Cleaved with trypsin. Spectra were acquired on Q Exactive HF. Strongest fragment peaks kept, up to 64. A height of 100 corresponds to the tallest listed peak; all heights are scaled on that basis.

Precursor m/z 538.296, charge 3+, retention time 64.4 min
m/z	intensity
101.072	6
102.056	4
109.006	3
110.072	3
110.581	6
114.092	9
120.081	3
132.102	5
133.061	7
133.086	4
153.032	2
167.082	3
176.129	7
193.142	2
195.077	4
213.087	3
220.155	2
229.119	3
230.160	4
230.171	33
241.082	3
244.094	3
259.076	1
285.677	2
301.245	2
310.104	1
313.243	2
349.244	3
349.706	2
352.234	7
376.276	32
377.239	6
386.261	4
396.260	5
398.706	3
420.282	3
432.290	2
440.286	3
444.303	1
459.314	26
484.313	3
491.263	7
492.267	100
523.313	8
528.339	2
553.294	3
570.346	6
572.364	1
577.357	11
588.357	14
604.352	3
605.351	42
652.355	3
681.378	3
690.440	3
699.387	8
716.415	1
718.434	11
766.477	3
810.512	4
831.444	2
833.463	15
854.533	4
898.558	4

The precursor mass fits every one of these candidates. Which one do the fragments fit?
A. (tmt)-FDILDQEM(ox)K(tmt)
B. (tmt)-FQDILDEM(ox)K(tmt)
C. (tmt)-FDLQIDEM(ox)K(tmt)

Chosen: A ((tmt)-FDILDQEM(ox)K(tmt)). A count of matched b and y ions gives 8 for A, 4 for B and 6 for C.

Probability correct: 0.99
Ions assigned:
m/z 101.072: imm(Q)
m/z 102.056: imm(E)
m/z 120.081: imm(F)
m/z 229.119: int(DI)
m/z 230.171: whole tag
m/z 244.094: int(DQ)
m/z 349.244: a1+
m/z 376.276: y1+
m/z 377.239: b1+
m/z 459.314: y2-CH4SO+
m/z 492.267: b2+
m/z 523.313: y2+
m/z 577.357: a3+
m/z 588.357: y3-CH4SO+
m/z 605.351: b3+
m/z 652.355: y3+
m/z 690.440: a4+
m/z 716.415: y4-CH4SO+
m/z 718.434: b4+
m/z 831.444: y5-CH4SO+
m/z 833.463: b5+